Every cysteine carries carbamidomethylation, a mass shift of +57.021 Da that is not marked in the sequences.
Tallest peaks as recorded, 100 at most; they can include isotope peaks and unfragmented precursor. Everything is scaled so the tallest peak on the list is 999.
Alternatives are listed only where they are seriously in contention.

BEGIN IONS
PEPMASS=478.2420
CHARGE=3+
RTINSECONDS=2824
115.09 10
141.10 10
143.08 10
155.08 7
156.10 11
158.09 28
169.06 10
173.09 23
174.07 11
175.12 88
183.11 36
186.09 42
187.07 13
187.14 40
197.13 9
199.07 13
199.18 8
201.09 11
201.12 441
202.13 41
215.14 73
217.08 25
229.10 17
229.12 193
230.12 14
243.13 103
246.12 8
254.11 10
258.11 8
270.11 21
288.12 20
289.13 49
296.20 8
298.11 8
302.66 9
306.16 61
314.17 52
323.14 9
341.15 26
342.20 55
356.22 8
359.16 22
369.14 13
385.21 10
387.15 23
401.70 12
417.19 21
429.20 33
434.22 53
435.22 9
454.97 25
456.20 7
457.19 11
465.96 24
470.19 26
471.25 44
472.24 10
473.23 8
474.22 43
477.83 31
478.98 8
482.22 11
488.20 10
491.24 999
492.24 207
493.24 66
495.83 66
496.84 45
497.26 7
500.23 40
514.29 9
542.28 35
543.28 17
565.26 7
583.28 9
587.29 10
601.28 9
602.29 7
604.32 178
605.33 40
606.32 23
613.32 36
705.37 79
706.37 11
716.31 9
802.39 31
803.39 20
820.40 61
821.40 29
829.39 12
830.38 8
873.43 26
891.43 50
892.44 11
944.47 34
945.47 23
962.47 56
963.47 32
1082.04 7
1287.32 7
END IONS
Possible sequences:
  DLIEAADTIGQMR [0.99]
Modifications: none | Share of listed intensity explained: 85% | Protein: Conserved oligomeric Golgi complex subunit 1 (COG1, Q8WTW3) | Location: 58-70 | Observed mass: 1431.704 Da | Order taken from the database: D1-L2
Interpreted peaks: 115.09 -> internal AA-CO, 143.08 -> internal AA, 158.09 -> y1-NH3, 173.09 -> internal EA-CO, 175.12 -> y1, 186.09 -> internal GQ, 187.07 -> internal AD, 187.14 -> internal TI-CO, 197.13 -> internal TI-H2O, 199.07 -> internal DT-H2O, 201.09 -> internal EA, 201.12 -> a2, 202.13 -> a2 isotope, 215.14 -> internal TI, 217.08 -> internal DT, 229.12 -> b2, 230.12 -> b2 isotope, 243.13 -> internal IE, 246.12 -> y4++, 258.11 -> internal AAD, 270.11 -> internal ADT-H2O, 288.12 -> internal ADT, 289.13 -> y2-NH3, 302.66 -> y5++, 306.16 -> y2, 314.17 -> internal IEA, 342.20 -> b3, 356.22 -> internal LIE, 359.16 -> internal AADT, 385.21 -> internal IEAA, 387.15 -> internal EAAD, 401.70 -> y7-H2O++, 417.19 -> y3-NH3, 434.22 -> y3, 435.22 -> y3 isotope, 471.25 -> b4, 472.24 -> parent-H2O+++, 474.22 -> y4-NH3, 491.24 -> y4, 492.24 -> y4 isotope, 514.29 -> a5, 542.28 -> b5, 543.28 -> b5 isotope, 587.29 -> y5-NH3, 604.32 -> y5, 605.33 -> y5 isotope, 606.32 -> y5 2nd isotope, 613.32 -> b6, 705.37 -> y6, 706.37 -> y6 isotope, 802.39 -> y7-H2O, 803.39 -> y7-H2O isotope, 820.40 -> y7, 821.40 -> y7 isotope, 829.39 -> b8, 873.43 -> y8-H2O, 891.43 -> y8, 892.44 -> y8 isotope, 944.47 -> y9-H2O, 945.47 -> y9-H2O isotope, 962.47 -> y9, 963.47 -> y9 isotope

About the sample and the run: The sample under study is from Homo sapiens. The sample was digested using trypsin. Fragmentation technique: HCD.